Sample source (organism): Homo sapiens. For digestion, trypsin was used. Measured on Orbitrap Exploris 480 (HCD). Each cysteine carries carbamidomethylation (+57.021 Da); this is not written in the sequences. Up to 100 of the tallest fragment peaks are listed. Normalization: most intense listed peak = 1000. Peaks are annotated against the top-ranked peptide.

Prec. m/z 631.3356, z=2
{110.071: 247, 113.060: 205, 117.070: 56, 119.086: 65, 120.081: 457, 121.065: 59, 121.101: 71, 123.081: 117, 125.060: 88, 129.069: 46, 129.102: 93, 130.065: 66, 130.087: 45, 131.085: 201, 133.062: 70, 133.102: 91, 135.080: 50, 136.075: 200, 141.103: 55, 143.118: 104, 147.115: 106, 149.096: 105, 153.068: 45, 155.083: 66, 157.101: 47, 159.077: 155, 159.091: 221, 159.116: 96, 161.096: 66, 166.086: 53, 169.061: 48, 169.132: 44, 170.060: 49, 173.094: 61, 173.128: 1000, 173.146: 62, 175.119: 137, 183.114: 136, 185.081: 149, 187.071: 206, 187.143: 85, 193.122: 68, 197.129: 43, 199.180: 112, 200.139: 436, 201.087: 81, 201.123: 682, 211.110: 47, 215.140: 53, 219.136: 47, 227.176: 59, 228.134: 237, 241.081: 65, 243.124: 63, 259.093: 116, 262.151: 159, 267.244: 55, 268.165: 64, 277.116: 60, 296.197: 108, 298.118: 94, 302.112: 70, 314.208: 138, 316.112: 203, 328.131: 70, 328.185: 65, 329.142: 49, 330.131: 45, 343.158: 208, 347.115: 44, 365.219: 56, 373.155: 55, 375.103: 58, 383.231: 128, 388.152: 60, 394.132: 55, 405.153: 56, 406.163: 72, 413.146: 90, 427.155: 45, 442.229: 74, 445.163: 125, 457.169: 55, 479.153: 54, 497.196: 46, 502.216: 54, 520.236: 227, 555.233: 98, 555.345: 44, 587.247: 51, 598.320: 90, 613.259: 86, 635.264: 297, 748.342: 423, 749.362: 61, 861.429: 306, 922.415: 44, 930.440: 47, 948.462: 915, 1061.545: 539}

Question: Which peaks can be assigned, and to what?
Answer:
| m/z | ion |
|---|---|
| 175.119 | y1 |
| 262.151 | y2 |
| 520.236 | y4 |
| 635.264 | y5 |
| 748.342 | y6 |
| 861.429 | y7 |
| 948.462 | y8 |
| 1061.545 | y9 |
| 201.123 | b2 |
| 314.208 | b3 |
| 183.114 | b2-H2O |
| 296.197 | b3-H2O |
| 383.231 | b4-H2O |
| 173.128 | a2 |
| 199.180 | II-CO internal |
| 227.176 | II internal |
| 241.081 | EE-H2O internal |
| 259.093 | EE internal |

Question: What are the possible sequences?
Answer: SIISLLDEESR
Confidence in the match: secure

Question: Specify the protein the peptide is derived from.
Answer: Unconventional myosin-VIIb (MYO7B, Q6PIF6), residues 505 to 515.

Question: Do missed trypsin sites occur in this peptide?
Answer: None.

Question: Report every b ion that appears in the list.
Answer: b2 and b3.